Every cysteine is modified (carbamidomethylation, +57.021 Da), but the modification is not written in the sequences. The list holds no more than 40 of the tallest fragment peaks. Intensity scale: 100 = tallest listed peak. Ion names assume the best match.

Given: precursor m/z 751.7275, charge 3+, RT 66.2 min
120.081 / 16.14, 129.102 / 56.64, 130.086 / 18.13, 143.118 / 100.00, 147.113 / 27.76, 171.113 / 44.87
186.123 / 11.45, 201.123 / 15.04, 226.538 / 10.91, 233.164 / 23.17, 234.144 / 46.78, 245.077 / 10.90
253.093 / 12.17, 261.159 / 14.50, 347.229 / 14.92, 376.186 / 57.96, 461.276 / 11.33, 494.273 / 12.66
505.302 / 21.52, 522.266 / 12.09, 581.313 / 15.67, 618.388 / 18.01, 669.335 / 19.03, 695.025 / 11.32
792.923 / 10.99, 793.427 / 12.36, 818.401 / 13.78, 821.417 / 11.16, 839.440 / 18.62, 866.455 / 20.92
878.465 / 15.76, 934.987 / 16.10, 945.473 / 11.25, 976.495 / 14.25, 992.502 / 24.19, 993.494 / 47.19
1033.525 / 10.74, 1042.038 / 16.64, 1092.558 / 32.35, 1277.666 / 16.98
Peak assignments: y(1) +K = 147.113, y(2) +S = 234.144, y(3) +L = 347.229, y(5) +GT = 505.302, y(6) +I = 618.388, y(8) +ME = 878.465, y(9) +D = 993.494, y(10) +V = 1092.558, y(12) +GK = 1277.666, y(15)++ +GLH = 792.923, y(16)++ +F = 866.455, y(17)++ +H = 934.987, y(18)++ +D = 992.502, y(19)++ +V = 1042.038, y(19)+++ = 695.025, b(2) +GI = 171.113, b(5) +VDH = 522.266, b(6) +F = 669.335, b(8) +GL = 839.440, b(9) +H = 976.495, b(10) +G = 1033.525, b(11)++ +K = 581.313, b(15)++ = 818.401, y(1)-H2O = 129.102, y(1)-NH3 = 130.086, b(18)-NH3++ = 945.473, a(2) = 143.118, a(5) = 494.273, internal-GK = 186.123, internal-LS = 201.123, internal-DH = 253.093, immonium F = 120.081, y(15)++ isotope = 793.427
Sequences that fit: {"GIVDHFGLHGKVDMEIGTLSK": "secure"}
PTMs: none
Formula: C100H161N27O30S
Monoisotopic mass: 2252.1623 Da
Intensity explained: 84%
Bonds covered: 16 of 20
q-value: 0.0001
From protein: 8-amino-7-ketopelargonate synthase (Ferpe_1636, H9UDV1)
Protein positions: 223-243
Taxon: Fervidobacterium pennivorans
Measured neutral mass: 2252.161 Da
Order taken from the database: G1-I2, G7-L8, M14-E15, G17-T18

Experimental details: The sample is from Fervidobacterium pennivorans DSM 9078. Sample details: strain: DSM 9078; genome: CP003260. Protein cleavage by trypsin. Instrument for these spectra: Orbitrap Exploris 480.